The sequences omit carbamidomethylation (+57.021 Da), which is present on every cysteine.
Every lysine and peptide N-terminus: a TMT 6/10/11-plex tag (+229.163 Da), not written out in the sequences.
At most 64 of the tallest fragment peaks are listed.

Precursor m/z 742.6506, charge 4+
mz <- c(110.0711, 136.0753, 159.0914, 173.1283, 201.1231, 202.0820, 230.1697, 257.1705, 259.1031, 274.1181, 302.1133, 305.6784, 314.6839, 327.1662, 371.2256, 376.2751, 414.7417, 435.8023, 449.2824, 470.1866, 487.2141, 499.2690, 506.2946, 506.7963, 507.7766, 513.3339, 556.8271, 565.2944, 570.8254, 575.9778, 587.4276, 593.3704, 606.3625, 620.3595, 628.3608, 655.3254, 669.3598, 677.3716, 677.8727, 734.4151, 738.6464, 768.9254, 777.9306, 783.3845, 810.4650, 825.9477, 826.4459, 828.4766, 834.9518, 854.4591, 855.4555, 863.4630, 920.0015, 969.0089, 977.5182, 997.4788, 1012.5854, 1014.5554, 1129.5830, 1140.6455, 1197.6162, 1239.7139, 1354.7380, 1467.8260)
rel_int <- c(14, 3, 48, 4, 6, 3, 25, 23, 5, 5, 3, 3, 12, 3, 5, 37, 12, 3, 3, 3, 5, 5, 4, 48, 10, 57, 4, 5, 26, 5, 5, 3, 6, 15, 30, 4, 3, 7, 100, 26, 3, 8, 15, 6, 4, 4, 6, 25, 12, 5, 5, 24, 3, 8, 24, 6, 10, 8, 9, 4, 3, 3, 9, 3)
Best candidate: KYFDQVDISNGLDWSLDHK [very high]
Modifications: only the fixed ones
Elemental formula: C127[13C]12H210N29[15N]3O39
Calculated monoisotopic mass: 2966.5747 Da
Mass error: -0.5 ppm
Intensity explained: 91%
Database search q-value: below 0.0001
Neutral mass: 2966.573 Da
Stretches of unproven order: Y2-F3
Annotation: imm(H) (110.0711); imm(Y) (136.0753); imm(W) (159.0914); internal IS-CO (173.1283); internal IS (201.1231); internal SN (202.0820); cleaved tag (230.1697); y2²⁺ (257.1705); internal SNG (259.1031); internal WS (274.1181); internal DW (302.1133); y3-H2O²⁺ (305.6784); y3²⁺ (314.6839); y4²⁺ (371.2256); y1 (376.2751); y5²⁺ (414.7417); b3²⁺ (449.2824); y6-NH3²⁺ (499.2690); b4²⁺ (506.7963); y6²⁺ (507.7766); y2 (513.3339); y7²⁺ (565.2944); b5²⁺ (570.8254); b1 (587.4276); b6²⁺ (620.3595); y3 (628.3608); b7-NH3²⁺ (669.3598); b7²⁺ (677.8727); b8²⁺ (734.4151); b9-H2O²⁺ (768.9254); b9²⁺ (777.9306); y5-H2O (810.4650); b10-H2O²⁺ (825.9477); b10-NH3²⁺ (826.4459); y5 (828.4766); b10²⁺ (834.9518); b11-H2O²⁺ (854.4591); b11²⁺ (863.4630); b12²⁺ (920.0015); b13-NH3²⁺ (969.0089); b13²⁺ (977.5182); b4 (1012.5854); y6 (1014.5554); y7 (1129.5830); b5 (1140.6455); b6 (1239.7139); b7 (1354.7380); b8 (1467.8260)

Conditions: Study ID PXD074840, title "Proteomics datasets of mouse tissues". Sample origin: Mus musculus. Sample conditions: strain: C57BL/6N; sex: male and female mixed in TMT set. Proteins were proteolysed with trypsin. For these measurements the instrument was Orbitrap Exploris 240 and fragmentation was done by HCD.